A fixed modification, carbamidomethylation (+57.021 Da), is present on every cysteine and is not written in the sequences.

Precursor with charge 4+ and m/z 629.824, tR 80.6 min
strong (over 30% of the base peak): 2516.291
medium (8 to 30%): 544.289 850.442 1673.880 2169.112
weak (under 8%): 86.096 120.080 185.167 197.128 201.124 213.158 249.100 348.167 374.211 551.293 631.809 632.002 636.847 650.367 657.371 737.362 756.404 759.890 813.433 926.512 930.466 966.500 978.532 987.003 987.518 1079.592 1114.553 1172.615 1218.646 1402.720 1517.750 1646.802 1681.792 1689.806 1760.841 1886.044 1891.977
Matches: {"(pyro)-QHVPVLVNEDMVGHKLGEFAGTR": 0.99}
Modified residues: cyclisation to pyroglutamate on the N-terminus | Formula: C111H174N32O33S | Calculated monoisotopic mass: 2515.2642 Da | Backbone bonds with an ion: 13 of 22 | Protein's organism: Pseudomonas fluorescens | Neutral mass: 2515.267 Da | Residues whose order the peaks leave open: Q1-H2, P4-V5, M11-V12, G13-H14, G17-E18, F19-R23
Peak identities: 551.29: y(5) | 737.36: y(7) | 850.44: y(8) | 978.53: y(9) | 1172.62: y(11) | 1402.72: y(13) | 1517.75: y(14) | 1646.80: y(15) | 1760.84: y(16) | 930.47: y(17)(2+) | 987.00: y(18)(2+) | 2169.11: y(20) | 249.10: b(2) | 348.17: b(3) | 544.29: b(5) | 657.37: b(6) | 1114.55: b(10) | 86.10: immonium L/I | 120.08: immonium F

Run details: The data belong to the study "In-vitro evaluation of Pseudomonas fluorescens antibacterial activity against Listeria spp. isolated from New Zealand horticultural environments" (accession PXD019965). The sample analysed here came from Pseudomonas fluorescens. Experimental condition: material: cells; medium: BHI broth; time: 24 h growth; extract: whole-cell lysate, tryptic digest. The proteins were cleaved with trypsin. Tandem mass spectra were obtained on TripleTOF 6600.